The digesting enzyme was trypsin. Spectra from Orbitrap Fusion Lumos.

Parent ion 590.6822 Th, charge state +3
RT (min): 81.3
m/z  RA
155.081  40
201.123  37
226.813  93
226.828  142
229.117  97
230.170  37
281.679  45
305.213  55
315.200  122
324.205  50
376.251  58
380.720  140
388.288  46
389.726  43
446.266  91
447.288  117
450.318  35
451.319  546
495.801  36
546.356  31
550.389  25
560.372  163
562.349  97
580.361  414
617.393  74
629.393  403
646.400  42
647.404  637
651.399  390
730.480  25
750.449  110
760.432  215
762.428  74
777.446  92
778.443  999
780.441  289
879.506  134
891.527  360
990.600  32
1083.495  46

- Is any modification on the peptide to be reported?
  Yes; a TMTpro tag on the N-terminus and a TMTpro tag on K11.

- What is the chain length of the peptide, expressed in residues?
  11 amino acid residues.

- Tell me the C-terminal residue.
  K = lysine.

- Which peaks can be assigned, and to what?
  451.319 y1, 580.361 y2, 651.399 y3, 780.441 y4, 879.506 y5, 376.251 b1, 447.288 b2, 560.372 b3, 647.404 b4, 778.443 b5, 891.527 b6, 990.600 b7, 562.349 y2-H2O, 281.679 y2-H2O++, 762.428 y4-H2O, 629.393 b4-H2O, 760.432 b5-H2O, 750.449 a5, 201.123 internal-LS, 229.117 internal-VE, 305.213 whole tag

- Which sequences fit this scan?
  (tmtpro)-AALSMIVEAEK(tmtpro)
Confidence in the match: 99%

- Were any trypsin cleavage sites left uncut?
  None.

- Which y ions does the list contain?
  y1, y2, y3, y4 and y5.

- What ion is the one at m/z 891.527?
  The ion observed at m/z 891.527 is b6. It represents the first 6 residues (AALSMI), charge 1+.

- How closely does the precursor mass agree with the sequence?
  Expected m/z 590.6824; deviation -0.4 ppm.